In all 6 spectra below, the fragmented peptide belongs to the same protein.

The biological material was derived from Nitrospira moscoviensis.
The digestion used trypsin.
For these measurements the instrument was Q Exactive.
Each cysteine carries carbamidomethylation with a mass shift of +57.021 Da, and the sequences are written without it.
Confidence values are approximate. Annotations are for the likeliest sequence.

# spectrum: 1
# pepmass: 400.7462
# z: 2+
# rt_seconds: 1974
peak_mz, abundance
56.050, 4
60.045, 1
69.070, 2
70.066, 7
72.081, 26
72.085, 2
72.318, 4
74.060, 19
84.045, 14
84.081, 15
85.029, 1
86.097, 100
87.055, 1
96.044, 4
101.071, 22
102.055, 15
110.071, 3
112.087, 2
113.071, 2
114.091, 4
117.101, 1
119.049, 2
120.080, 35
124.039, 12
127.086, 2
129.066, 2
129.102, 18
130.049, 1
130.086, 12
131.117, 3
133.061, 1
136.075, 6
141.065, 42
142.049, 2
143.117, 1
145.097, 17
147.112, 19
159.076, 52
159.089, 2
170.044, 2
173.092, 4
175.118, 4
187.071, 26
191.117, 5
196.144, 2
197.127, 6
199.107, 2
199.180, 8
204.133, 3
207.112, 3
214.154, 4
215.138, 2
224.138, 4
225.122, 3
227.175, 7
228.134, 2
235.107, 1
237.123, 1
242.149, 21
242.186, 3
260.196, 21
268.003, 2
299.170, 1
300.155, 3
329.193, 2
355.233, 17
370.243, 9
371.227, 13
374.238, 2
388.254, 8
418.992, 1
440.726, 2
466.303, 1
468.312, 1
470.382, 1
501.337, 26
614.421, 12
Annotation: 84.045 (immonium E-H2O), 84.081 (immonium K-NH3), 86.097 (immonium L/I), 101.071 (immonium Q), 102.055 (immonium E), 129.102 (y1-H2O), 130.086 (y1-NH3), 147.112 (y1), 159.076 (a2), 187.071 (b2), 199.180 (internal IL-CO), 214.154 (internal LQ-CO), 227.175 (internal IL), 242.149 (internal LQ), 242.186 (y2-H2O), 260.196 (y2), 300.155 (b3), 355.233 (internal ILQ), 370.243 (y3-H2O), 371.227 (y3-NH3), 388.254 (y3), 501.337 (y4), 614.421 (y5)
First choice: GEILQLK, very high

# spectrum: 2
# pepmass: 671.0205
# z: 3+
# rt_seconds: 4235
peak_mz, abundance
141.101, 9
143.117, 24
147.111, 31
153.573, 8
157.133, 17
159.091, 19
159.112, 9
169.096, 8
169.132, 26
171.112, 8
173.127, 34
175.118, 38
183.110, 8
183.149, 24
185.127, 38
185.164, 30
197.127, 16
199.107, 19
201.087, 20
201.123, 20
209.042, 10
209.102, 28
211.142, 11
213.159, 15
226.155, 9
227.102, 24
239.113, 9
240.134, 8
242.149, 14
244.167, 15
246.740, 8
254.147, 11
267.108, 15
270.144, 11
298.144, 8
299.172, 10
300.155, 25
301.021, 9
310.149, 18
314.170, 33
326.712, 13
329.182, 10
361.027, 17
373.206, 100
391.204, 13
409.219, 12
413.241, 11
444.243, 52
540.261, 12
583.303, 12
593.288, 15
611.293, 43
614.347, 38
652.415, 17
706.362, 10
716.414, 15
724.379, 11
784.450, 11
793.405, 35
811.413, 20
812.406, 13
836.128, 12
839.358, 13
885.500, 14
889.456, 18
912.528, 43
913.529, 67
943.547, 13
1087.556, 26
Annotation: 147.111 (y1), 209.102 (b2), 242.149 (internal GIA), 310.149 (b3), 329.182 (internal TGIG), 373.206 (y3), 391.204 (b4-H2O), 409.219 (b4), 444.243 (y4), 540.261 (b5), 583.303 (a6), 593.288 (b6-H2O), 611.293 (b6), 614.347 (y6), 706.362 (b7-H2O), 724.379 (b7), 784.450 (y8), 793.405 (b8-H2O), 811.413 (b8), 885.500 (y9), 1087.556 (y11)
First choice: AHTVMALSISDTGIGIAPEK, very high

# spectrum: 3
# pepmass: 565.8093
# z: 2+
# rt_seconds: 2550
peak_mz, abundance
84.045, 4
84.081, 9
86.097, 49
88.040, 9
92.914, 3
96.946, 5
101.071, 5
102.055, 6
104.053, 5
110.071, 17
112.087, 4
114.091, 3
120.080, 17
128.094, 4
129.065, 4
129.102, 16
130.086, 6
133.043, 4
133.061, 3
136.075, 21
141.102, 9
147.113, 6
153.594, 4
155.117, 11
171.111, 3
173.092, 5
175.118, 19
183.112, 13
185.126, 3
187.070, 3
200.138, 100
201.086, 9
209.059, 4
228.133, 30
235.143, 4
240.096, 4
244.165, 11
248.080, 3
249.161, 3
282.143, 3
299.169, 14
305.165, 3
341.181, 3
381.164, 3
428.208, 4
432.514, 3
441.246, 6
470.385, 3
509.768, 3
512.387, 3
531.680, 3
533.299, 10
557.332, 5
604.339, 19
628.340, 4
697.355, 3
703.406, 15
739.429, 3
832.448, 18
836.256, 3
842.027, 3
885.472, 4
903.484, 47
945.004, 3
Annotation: 84.045 (immonium E-H2O), 86.097 (immonium L/I), 102.055 (immonium E), 112.087 (immonium R-NH3), 171.111 (internal VA), 173.092 (internal AT), 175.118 (y1), 185.126 (internal IA), 200.138 (a2), 201.086 (internal AE), 228.133 (b2), 282.143 (b3-NH3), 299.169 (b3), 428.208 (b4), 533.299 (y5), 604.339 (y6), 703.406 (y7), 832.448 (y8), 903.484 (y9)
First choice: NIAEVATSVAR, very high

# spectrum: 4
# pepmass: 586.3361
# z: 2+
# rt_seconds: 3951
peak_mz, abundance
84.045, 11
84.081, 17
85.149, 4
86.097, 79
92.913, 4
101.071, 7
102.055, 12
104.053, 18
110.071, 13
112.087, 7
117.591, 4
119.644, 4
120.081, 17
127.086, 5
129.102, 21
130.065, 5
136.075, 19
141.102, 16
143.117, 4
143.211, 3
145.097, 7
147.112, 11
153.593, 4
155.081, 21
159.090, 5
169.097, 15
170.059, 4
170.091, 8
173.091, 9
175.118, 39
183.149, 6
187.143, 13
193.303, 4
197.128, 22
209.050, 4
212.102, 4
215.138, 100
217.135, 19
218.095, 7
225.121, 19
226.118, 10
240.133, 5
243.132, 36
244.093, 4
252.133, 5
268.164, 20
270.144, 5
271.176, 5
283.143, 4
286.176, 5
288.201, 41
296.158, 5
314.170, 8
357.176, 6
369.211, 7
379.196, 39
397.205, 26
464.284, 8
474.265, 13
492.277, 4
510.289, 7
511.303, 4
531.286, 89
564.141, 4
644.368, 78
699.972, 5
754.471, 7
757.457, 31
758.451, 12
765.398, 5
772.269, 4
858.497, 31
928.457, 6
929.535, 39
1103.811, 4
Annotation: 84.045 (immonium E-H2O), 86.097 (immonium L/I), 102.055 (a1), 112.087 (immonium R-NH3), 145.097 (internal AT-CO), 155.081 (internal AT-H2O), 173.091 (internal AT), 175.118 (y1), 215.138 (a2), 225.121 (b2-H2O), 243.132 (b2), 244.093 (internal GGE), 271.176 (y2-NH3), 286.176 (a3), 288.201 (y2), 296.158 (b3-H2O), 314.170 (b3), 357.176 (internal LGGE), 397.205 (b4-H2O), 474.265 (y4), 510.289 (b5-H2O), 531.286 (y5), 644.368 (y6), 757.457 (y7), 858.497 (y8), 929.535 (y9)
First choice: ELATLLGGEIR, very high

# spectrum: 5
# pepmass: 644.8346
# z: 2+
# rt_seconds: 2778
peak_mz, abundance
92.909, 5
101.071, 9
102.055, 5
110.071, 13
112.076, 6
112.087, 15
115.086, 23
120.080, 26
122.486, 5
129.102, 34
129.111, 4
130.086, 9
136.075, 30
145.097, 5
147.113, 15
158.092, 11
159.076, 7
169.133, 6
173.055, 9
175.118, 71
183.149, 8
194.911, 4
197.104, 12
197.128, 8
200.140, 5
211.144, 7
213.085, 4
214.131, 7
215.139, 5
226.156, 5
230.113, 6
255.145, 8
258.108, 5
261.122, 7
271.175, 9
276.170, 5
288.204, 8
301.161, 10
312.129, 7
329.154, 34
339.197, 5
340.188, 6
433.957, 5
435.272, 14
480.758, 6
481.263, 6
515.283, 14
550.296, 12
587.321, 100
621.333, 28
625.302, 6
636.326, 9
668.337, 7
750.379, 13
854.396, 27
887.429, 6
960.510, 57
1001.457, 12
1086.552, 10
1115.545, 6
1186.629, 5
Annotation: 102.055 (immonium E), 112.087 (immonium R-NH3), 120.080 (immonium F), 158.092 (y1-NH3), 173.055 (b2), 175.118 (y1), 183.149 (internal PL-CO), 211.144 (internal PL), 214.131 (internal GR), 271.175 (y2-NH3), 288.204 (y2), 301.161 (a3), 312.129 (b3-NH3), 329.154 (b3), 340.188 (internal PLE), 435.272 (y3), 480.758 (y8++), 481.263 (y8++ isotope), 550.296 (y9-NH3++), 587.321 (y10++), 621.333 (y5), 636.326 (prec-NH3++), 668.337 (b6), 750.379 (y6), 854.396 (b8), 960.510 (y8), 1001.457 (b9)
First choice: DGRPLEGEFLR, very high

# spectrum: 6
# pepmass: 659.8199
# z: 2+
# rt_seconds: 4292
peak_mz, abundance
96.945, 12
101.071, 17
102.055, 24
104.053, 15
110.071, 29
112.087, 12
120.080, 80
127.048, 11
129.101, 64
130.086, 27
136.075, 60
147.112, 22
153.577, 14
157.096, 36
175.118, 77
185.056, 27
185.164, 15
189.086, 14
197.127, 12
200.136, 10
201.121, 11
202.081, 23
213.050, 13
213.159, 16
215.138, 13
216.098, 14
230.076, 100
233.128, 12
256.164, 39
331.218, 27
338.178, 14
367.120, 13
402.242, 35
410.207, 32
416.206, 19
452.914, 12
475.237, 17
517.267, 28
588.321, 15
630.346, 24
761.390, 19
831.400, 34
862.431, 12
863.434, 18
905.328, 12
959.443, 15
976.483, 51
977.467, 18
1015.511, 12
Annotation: 104.053 (immonium M), 112.087 (immonium R-NH3), 175.118 (y1), 202.081 (a2), 213.050 (b2-NH3), 230.076 (b2), 402.242 (y3), 517.267 (y4), 630.346 (y5), 761.390 (y6), 862.431 (y7), 959.443 (y8-NH3), 976.483 (y8)
First choice: DNINTMIDNLR, very high

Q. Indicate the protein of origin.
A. histidine kinase (NITMOv2_2703, A0A0K2GE31).